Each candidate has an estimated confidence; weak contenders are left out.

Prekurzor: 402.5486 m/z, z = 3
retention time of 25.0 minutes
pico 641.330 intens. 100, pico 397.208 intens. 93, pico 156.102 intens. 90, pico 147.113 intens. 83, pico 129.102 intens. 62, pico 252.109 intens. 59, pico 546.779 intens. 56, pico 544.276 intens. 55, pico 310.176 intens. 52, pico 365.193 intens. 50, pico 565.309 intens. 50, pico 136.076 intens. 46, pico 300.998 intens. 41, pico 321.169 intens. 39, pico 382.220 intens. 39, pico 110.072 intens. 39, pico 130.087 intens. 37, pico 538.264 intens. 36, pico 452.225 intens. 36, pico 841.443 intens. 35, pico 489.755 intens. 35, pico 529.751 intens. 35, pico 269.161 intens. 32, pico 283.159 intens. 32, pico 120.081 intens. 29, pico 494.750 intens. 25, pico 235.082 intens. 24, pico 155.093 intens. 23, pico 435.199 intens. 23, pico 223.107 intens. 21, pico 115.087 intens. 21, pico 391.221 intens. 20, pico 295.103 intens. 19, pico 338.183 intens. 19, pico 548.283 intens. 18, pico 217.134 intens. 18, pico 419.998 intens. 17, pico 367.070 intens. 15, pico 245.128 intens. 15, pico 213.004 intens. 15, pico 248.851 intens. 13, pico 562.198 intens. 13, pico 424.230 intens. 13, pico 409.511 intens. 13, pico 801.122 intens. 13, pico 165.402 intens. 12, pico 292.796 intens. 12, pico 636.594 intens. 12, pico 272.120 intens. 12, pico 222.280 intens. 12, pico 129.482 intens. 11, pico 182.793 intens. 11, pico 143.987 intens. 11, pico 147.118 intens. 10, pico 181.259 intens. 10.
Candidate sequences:
  LNHK[Lactyl]PFSYK	90%
Mods: lactylation on K4; Molecular formula: C57H84N14O15; Monoisotopic mass: 1204.6241 Da; Mass error: -0.1 ppm; From protein: Allergen Cr-PI-like (LOC113214392, A0A6J1TCU3); Protein positions: 490-498; Stretches of unproven order: none
Annotation: 641.330 [y5], 397.208 [y3], 147.113 [y1], 129.102 [y1-H2O], 252.109 [internal-NH], 546.779 [y8++], 544.276 [y4], 310.176 [y2], 365.193 [b3], 565.309 [b4], 136.076 [imm. Y], 321.169 [y5++], 110.072 [imm. H], 130.087 [y1-NH3], 538.264 [y8-NH3++], 452.225 [internal-NHK[Lactyl]], 841.443 [y6], 489.755 [y7++], 283.159 [b4++], 120.081 [imm. F], 338.183 [internal-HK[Lactyl]], 548.283 [b4-NH3], 217.134 [internal-PF-CO], 245.128 [internal-PF]

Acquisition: The analysed material came from Frankliniella sp. BIOUG14947-G11. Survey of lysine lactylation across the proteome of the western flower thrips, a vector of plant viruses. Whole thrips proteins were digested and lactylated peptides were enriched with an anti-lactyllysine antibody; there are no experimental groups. The sample: material: whole insect; extract: anti-lactyllysine immunoaffinity enrichment. Digestion enzyme: trypsin. Which instrument and fragmentation? Q Exactive HF and HCD.